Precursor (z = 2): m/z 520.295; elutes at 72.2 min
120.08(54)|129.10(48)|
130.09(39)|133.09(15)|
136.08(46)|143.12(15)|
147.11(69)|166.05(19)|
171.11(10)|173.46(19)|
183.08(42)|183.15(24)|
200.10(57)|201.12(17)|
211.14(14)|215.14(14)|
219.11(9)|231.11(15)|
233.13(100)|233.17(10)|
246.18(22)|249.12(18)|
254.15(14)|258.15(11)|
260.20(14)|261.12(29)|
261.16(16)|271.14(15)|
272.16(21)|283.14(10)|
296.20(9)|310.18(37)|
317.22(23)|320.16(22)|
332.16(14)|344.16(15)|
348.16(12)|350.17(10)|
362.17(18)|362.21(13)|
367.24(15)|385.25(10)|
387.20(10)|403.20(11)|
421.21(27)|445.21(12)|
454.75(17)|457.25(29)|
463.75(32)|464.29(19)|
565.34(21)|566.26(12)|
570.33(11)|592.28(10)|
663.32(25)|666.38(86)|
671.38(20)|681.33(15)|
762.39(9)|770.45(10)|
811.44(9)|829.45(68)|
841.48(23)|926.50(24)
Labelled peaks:
  120.08 immonium F
  129.10 y1-H2O
  130.09 y1-NH3
  136.08 immonium Y
  147.11 y1
  183.15 a2
  211.14 b2
  246.18 y2
  317.22 y3
  320.16 TFA internal
  332.16 TTF-H2O internal
  344.16 PYT-H2O internal
  350.17 TTF internal
  362.17 PYT internal
  421.21 TTFA internal
  454.75 y8-H2O++
  457.25 b4-H2O
  463.75 y8++
  464.29 y4
  565.34 y5
  666.38 y6
  681.33 PYTTFA internal
  811.44 y7-H2O
  829.45 y7
  926.50 y8
Candidate: IPYTTFAVK
Probability: 0.99
Next best: n/a
Modified residues: none | Elemental formula: C51H78N10O13 | Theoretical neutral mass: 1038.5750 Da | Share of listed intensity explained: 51% | Bond coverage: 8 of 8 | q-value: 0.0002 | Source protein: Autotransporter beta-domain protein (HMPREF0397_0697, D5RBW2) | Stretches of unproven order: none
Likely also present: AQAVTLFYK (2+), giving b2 200.10, b3 271.14, y2 310.18, y4 570.33, y5 671.38, y6 770.45, y7 841.48

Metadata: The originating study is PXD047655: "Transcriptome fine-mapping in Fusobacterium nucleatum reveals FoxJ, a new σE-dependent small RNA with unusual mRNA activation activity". The analysed material came from Fusobacterium nucleatum subsp. nucleatum ATCC 23726. Recorded for this sample: strain: ATCC 23726; material: cells; genome: NZ_CP028109.1. Digestion protease: trypsin. Fragment spectra were generated by HCD and measured on Orbitrap Fusion.